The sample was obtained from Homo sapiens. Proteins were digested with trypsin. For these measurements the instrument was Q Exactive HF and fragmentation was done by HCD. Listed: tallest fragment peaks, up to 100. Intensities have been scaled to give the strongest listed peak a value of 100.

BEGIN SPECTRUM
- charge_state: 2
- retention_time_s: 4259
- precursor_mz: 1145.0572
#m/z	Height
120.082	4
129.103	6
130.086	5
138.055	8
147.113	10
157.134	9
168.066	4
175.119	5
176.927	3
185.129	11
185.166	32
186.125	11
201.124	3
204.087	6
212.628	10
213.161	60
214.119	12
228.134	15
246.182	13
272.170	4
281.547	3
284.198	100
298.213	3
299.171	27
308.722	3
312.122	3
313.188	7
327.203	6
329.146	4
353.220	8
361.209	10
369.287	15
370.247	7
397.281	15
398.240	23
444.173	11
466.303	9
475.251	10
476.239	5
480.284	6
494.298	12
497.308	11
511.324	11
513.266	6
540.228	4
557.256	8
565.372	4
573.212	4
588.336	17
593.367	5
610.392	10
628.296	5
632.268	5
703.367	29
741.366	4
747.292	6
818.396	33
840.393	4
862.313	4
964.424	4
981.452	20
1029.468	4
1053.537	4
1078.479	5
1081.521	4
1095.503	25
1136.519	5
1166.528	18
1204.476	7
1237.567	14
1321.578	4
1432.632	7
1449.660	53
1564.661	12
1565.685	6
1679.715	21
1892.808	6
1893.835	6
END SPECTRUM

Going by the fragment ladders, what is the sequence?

The precursor m/z of 1145.0572 at charge 2+ translates to a neutral mass of 2288.100 Da.

We read the y series from the C-terminus, starting from water plus a proton (19.018):
y1 147.113: +128.095 = K
y2 246.182: +99.069 = V
y3 361.209: +115.027 = D
y4 475.251: +114.042 = N
y5 588.336: +113.085 = L/I
y6 703.367: +115.031 = D
y7 818.396: +115.029 = maybe D
y8 981.452: +163.056 = Y
y9 1095.503: +114.051 = N
y10 1166.528: +71.025 = A
y11 1237.567: +71.039 = A
y13 1449.660: +212.093 = a gap that could be D + P
y15 1679.715: +230.055 = maybe D + D
y17 1892.808: +213.093 = a gap that could be N + V
Gap between the last y ion and the whole peptide (MH+): 396.30 = residues not identified by this step

We read the b series from the N-terminus, starting from a proton (1.007):
b2 213.161: +212.154 = a gap that could be L/I + V
b3 284.198: +71.037 = A
b4 397.281: +113.083 = L/I
b5 511.324: +114.043 = N
b6 610.392: +99.068 = V

These steps get as far as [gap 212.154]ALNV[gap 230.055][gap 212.093]AANY[gap 115.029]DLNDVK, leaving the gaps open. I and L are not distinguished.

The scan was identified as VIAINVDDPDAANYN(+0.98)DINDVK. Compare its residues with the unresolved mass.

Gap 212.154 -> VI (212.152)
Gap 230.055 -> DD (230.054)
Gap 212.093 -> PD (212.080)
Gap 115.029 -> N(+0.98) (115.027)
Peptide mass: 2288.081 Da (calculated).

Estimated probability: 0.99
Fragment matches:
147.113  y1
246.182  y2
361.209  y3
475.251  y4
588.336  y5
703.367  y6
818.396  y7
981.452  y8
1095.503  y9
1166.528  y10
1237.567  y11
1449.660  y13
1564.661  y14
1679.715  y15
1892.808  y17
213.161  b2
284.198  b3
397.281  b4
511.324  b5
610.392  b6
129.103  y1-18
130.086  y1-17
964.424  y8-17
1078.479  y9-17
1432.632  y13-17
494.298  b5-17
593.367  b6-17
185.166  a2
369.287  a4
1136.519  prec-17^2+
157.134  int IA-28
185.129  int IA
186.125  int NV-28
214.119  int NV
228.134  int IN
298.213  int IAI
299.171  int AIN
327.203  int INV
329.146  int NVD
398.240  int AINV
444.173  int NVDD
632.268  int PDAANY